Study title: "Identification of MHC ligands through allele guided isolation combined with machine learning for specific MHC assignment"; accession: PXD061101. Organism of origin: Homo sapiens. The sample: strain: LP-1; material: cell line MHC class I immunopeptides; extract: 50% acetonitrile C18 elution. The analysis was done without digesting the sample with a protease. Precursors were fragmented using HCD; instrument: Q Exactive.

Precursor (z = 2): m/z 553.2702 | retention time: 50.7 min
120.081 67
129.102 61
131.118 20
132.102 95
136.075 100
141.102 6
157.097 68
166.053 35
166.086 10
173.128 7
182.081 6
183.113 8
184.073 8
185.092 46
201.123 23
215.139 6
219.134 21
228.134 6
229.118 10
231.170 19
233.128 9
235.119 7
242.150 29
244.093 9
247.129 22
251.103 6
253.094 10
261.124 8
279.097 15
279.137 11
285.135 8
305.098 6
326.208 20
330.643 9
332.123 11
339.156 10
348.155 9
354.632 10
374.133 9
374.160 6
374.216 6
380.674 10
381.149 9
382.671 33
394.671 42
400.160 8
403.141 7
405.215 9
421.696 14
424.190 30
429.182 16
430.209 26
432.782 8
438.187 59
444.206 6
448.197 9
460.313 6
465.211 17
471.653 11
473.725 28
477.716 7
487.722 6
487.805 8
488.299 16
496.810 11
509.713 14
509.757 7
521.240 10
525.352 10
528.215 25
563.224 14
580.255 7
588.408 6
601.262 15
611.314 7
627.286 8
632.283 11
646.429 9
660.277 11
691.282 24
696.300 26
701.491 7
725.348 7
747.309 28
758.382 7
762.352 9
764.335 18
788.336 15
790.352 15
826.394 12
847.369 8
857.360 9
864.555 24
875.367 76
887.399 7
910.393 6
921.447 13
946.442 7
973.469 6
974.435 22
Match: SPYFHDQVL (99%)
Elemental formula: C52H72N12O15
Precursor mass error: +1.7 ppm
Measured neutral mass: 1104.526 Da
Residues the ladder does not order: none
Ion assignments:
| m/z | ion |
|---|---|
| 132.102 | y1 |
| 231.170 | y2 |
| 611.314 | y5 |
| 758.382 | y6 |
| 921.447 | y7 |
| 509.757 | y8 2+ |
| 185.092 | b2 |
| 348.155 | b3 |
| 632.283 | b5 |
| 747.309 | b6 |
| 374.160 | b6 2+ |
| 875.367 | b7 |
| 438.187 | b7 2+ |
| 974.435 | b8 |
| 487.722 | b8 2+ |
| 857.360 | b7-H2O |
| 429.182 | b7-H2O 2+ |
| 157.097 | a2 |
| 847.369 | a7 |
| 946.442 | a8 |
| 381.149 | int. HDQ |
| 400.160 | int. FHD |
| 448.197 | int. YFH |
| 563.224 | int. YFHD |
| 660.277 | int. PYFHD |
| 788.336 | int. PYFHDQ |
| 120.081 | Imm-F |
| 136.075 | Imm-Y |